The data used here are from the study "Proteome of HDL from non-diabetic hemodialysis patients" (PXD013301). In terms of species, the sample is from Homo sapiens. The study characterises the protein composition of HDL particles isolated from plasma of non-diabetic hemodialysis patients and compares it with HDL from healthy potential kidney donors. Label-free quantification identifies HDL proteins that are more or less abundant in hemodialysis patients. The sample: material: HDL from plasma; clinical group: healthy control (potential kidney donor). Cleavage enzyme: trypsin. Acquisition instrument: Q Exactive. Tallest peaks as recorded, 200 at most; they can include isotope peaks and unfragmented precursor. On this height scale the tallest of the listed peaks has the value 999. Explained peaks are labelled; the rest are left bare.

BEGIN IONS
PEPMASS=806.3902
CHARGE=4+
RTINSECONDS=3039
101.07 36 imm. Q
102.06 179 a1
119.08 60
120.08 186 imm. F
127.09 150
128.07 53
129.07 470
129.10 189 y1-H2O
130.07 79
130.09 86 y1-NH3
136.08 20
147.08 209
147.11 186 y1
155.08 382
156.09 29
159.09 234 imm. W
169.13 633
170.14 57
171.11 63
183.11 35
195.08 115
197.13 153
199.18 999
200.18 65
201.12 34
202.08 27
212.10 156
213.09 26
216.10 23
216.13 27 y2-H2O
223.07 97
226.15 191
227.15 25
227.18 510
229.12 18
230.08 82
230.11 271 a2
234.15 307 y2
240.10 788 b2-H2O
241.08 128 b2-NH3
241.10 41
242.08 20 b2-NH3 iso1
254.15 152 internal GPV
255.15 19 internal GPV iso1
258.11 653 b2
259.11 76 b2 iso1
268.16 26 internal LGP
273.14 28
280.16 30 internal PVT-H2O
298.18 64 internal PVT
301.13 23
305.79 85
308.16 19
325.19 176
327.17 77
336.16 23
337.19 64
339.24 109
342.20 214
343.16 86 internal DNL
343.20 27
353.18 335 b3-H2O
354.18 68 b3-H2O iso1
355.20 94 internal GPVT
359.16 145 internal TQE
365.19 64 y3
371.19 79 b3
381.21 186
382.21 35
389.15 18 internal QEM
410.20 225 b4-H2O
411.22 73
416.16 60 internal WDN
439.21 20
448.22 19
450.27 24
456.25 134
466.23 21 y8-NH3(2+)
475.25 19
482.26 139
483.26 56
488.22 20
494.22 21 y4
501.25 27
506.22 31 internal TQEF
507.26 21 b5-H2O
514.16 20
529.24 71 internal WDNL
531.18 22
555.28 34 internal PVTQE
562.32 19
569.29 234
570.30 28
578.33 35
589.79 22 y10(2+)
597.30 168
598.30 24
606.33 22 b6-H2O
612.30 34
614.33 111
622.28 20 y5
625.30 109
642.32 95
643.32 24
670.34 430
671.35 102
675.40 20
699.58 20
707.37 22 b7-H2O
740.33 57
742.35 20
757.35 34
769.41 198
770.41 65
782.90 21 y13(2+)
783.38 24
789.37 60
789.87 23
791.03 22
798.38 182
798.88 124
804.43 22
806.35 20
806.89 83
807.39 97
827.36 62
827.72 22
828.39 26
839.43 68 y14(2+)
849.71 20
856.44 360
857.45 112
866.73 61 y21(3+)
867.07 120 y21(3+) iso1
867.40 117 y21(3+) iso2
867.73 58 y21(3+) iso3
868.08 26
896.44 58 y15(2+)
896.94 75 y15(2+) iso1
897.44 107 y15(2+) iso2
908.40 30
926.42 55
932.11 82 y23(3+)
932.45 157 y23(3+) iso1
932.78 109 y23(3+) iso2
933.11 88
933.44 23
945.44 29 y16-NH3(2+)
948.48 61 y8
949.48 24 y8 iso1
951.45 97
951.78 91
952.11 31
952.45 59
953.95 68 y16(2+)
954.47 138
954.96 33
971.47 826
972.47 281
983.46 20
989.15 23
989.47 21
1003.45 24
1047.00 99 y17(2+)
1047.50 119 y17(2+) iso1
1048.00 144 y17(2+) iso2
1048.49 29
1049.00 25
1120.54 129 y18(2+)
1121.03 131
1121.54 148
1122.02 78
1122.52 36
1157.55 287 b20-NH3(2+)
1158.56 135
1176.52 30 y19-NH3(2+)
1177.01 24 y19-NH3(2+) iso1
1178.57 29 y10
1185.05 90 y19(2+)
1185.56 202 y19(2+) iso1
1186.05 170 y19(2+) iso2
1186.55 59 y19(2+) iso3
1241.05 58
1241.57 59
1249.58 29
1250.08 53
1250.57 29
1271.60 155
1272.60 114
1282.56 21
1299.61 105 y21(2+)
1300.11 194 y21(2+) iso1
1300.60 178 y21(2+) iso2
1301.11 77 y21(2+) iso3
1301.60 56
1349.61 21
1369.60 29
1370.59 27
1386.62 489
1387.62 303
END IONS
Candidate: EQLGPVTQEFWDNLEKETEGLRQEMSK with an M+1 precursor
Posterior probability: 85%
Next best: another sequence or form, 15%
Mods: none
Molecular formula: C139H217N37O49S
Theoretical neutral mass: 3220.5347 Da
Explained intensity: 38%
Bonds covered: 18 of 26
Source protein: Apolipoprotein A-I (APOA1, P02647)
Protein positions: 86-112
Precursor neutral mass: 3221.532 Da (M+1 peak)
Stretches of unproven order: E1-Q2, P5-V6, T7-Q8, E15-E17, T18-E19, G20-R22